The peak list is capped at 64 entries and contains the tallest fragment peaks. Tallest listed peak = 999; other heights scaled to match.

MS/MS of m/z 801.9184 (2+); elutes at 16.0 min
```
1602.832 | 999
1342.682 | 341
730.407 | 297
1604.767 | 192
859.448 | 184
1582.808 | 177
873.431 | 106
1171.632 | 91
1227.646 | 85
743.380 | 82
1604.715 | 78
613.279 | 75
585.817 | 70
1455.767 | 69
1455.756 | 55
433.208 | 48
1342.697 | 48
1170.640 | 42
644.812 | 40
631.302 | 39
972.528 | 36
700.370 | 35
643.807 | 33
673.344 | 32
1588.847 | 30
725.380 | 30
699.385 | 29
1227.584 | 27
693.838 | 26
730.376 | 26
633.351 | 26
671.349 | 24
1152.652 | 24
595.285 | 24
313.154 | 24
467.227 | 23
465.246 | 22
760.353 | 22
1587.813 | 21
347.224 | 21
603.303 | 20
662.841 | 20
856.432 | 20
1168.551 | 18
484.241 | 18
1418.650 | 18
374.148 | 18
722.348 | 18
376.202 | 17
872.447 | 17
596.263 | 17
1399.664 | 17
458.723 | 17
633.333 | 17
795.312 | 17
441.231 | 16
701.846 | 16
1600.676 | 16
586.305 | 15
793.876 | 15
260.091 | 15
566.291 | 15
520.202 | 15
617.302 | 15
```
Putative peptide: FIN[+0.9840]GPTLEPGGTATVK
How sure: high
PTMs: deamidation on N3 | Backbone bonds with an ion: 9 of 15 | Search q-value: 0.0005 | Organism: Akkermansia muciniphila | Neutral mass: 1601.822 Da | Residues whose order the peaks leave open: P5-T6, G10-A13, T14-K16
Assignments: 347.224 y(3), 433.208 b(4), 441.231 PTLE internal, 585.817 y(12)(2+), 631.302 b(6), 633.351 y(7), 662.841 y(14)-H2O(2+), 730.407 y(8), 859.448 y(9), 873.431 b(8), 972.528 y(10), 1168.551 b(12)-NH3, 1170.640 y(12), 1227.646 y(13), 1342.682 y(14), 1455.767 y(15), 1602.832 precursor

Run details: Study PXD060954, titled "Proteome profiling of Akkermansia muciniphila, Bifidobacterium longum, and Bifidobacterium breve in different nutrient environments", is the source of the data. Species: Akkermansia muciniphila ATCC BAA-835. The proteins were cleaved with trypsin. Instrument | timsTOF Pro.